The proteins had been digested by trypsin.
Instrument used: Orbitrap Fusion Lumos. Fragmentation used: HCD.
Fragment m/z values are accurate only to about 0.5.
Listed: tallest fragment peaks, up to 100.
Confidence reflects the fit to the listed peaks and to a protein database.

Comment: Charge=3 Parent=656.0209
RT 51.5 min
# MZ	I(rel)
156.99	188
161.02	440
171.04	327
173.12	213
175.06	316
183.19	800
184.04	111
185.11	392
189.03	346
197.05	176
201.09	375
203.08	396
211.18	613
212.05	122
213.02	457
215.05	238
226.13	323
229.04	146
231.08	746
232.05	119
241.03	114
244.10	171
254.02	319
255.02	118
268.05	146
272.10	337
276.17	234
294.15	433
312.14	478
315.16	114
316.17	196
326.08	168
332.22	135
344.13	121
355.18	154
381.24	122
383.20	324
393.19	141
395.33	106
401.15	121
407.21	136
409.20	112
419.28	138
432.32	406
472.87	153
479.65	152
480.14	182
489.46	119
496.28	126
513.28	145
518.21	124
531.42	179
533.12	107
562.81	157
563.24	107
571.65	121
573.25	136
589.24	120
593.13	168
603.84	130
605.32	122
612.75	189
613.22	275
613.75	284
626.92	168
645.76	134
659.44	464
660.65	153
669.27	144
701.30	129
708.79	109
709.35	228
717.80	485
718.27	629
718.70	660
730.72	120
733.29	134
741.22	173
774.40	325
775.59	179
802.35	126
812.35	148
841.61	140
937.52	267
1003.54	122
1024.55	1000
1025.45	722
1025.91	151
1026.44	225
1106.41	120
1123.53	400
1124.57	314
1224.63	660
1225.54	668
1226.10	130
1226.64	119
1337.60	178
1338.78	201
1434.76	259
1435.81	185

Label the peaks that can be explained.
y1 175.06; y3++ 173.12; y4 432.32; y5 531.42; y6 659.44; y7 774.40; y8 937.52; y9 1024.55; y10 1123.53; y11 1224.63; y11++ 612.75; y11+++ 409.20; y12++ 669.27; y13 1434.76; y13++ 717.80; b2 189.03; b4 419.28; b13++ 718.70; y2-NH3 215.05; b2-H2O 171.04; b3-H2O 272.10; b4-H2O 401.15; b15-H2O++ 802.35; a2 161.02; y7 iso1 775.59; y9 iso1 1025.45; y10 iso1 1124.57

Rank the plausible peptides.
STTELPLTVSYDKVSLGR
Confidence in the match: 99%